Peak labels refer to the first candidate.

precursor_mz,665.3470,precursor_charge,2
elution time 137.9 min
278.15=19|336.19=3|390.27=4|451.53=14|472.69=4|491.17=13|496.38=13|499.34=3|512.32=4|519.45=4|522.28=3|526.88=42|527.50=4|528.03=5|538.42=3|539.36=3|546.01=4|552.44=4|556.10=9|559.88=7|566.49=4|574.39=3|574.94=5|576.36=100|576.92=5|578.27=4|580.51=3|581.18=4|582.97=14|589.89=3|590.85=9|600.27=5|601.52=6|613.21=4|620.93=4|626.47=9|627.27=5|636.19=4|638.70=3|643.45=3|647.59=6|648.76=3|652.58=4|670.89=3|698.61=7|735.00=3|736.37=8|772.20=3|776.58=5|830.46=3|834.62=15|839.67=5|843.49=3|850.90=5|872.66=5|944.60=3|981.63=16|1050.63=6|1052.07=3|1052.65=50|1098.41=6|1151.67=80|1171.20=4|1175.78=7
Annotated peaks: 278.15 (y2), 496.38 (y4), 834.62 (b5), 981.63 (b6), 1052.65 (b7), 1151.67 (b8)
Best candidate: (tmtpro)-ILDGMFAVC(cam), 99%
Theoretical neutral mass: 1328.6793 Da
Mass error: +0.1 ppm
Taxon: Mus musculus

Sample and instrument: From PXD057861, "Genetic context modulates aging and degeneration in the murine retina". Species sampled: Mus musculus. Recorded for this sample: material: retina; mixed conditions: nine mouse strains at 4, 12 and 18 months, both sexes, plus pooled carrier channel. Protein cleavage by trypsin. Measured on Orbitrap Eclipse (CID). Expect fragment mass errors of up to 0.5 m/z.